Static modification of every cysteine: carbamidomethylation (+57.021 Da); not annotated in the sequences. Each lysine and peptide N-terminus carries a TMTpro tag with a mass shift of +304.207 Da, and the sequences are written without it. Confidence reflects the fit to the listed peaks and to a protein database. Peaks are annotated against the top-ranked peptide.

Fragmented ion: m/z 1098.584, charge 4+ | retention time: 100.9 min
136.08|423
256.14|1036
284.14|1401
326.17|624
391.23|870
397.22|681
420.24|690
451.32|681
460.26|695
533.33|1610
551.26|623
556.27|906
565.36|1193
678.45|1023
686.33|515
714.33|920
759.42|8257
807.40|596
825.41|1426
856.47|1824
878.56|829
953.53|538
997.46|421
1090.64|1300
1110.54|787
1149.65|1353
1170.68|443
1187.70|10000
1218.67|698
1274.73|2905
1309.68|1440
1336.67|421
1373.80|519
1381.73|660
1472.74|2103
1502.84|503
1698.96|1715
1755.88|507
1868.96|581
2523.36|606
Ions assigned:
451.32 y1 +K
565.36 y2 +N
678.45 y3 +L
878.56 y5 +SL
1090.64 y7 +PD
1187.70 y8 +P
1274.73 y9 +S
1373.80 y10 +V
1502.84 y11 +E
1698.96 y13 +PV
2523.36 y22
420.24 b1 +D
533.33 b2 +I
759.42 b4 +PE
856.47 b5 +P
953.53 b6 +P
1149.65 b8 +PV
1309.68 b9 +C
1472.74 b10 +Y
1755.88 b12 +PW
1868.96 b13 +L
1170.68 y8-NH3
256.14 int(PW-CO)
284.14 int(PW)
326.17 int(PVE)
391.23 int(PPPV)
397.22 int(PWL)
551.26 int(PPPVC)
556.27 int(PSATAQ)
714.33 int(PPPVCY)
136.08 imm Y
Proposed peptide: DIPEPPPVCYPWLPATPSATAQPVEVSPPDSLLNK 0.99
Mods: only the fixed ones | Formula: C189[13C]14H314N42[15N]4O59S | Calculated mass: 4390.3056 Da | Share of listed intensity explained: 89% | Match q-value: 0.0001 | Protein match: Rho GTPase-activating protein 21 (Arhgap21, A0A8I6GDA1) | Precursor neutral mass: 4390.307 Da | Stretches of unproven order: P3-E4, P7-V8, P11-W12, P14-Q22, P23-V24, P29-D30, S31-L32

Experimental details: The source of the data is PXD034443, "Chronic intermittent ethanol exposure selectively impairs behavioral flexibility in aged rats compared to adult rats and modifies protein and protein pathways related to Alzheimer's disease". Organism(s): Rattus norvegicus. Proteolytic enzyme: trypsin. The peptides were measured on Q Exactive HF.